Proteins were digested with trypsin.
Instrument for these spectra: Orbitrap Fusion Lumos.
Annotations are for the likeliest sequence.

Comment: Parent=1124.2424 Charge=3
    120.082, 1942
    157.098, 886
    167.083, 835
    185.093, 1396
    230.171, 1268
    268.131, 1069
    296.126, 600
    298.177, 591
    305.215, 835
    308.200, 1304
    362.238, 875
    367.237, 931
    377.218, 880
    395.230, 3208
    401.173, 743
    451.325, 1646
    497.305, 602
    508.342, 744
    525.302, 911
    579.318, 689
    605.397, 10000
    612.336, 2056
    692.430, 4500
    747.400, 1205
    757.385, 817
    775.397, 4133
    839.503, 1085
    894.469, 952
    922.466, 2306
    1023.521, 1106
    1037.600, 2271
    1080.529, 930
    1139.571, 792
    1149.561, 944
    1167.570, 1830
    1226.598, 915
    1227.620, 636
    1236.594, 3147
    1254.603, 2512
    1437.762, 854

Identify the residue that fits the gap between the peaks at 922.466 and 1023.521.
Delta = 101.055; match: threonine (T) (residue mass 101.048).

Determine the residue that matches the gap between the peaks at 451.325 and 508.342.
The gap comes to 57.017. The residue that fits is glycine (G), residue mass 57.021.

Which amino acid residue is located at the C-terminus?
Lysine, symbol K.

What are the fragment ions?
ion	m/z
y1 +K(tmtpro)	451.33
y2 +G	508.34
y3 +P	605.40
y4 +S	692.43
y5 +F	839.50
y7 +PT	1037.60
y11	1437.76
b1 +(tmtpro)-G	362.24
b2 +Y	525.30
b3 +S	612.34
b4 +Y	775.40
b5 +F	922.47
b6 +T	1023.52
b7 +G	1080.53
b8 +S	1167.57
b9 +S	1254.60
b4-H2O	757.39
b8-H2O	1149.56
b9-H2O	1236.59
a2	497.31
a4	747.40
a5	894.47
a8	1139.57
int SP-CO	157.10
int SP-H2O	167.08
int SP	185.09
int PLS	298.18
int PPL	308.20
int SPPL	395.23
int PPLSPS	579.32
Imm-F	120.08
tag ion	305.22

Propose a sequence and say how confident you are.
(tmtpro)-GYSYFTGSSPPLSPSTPSESPTFSPGK(tmtpro)
Certainty: 99%
Other possibilities: none

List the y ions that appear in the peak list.
y1, y2, y3, y4, y5, y7 and y11.

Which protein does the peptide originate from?
Protein bassoon (Bsn, O88737), residues 1474 to 1500.

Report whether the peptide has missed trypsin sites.
It has none.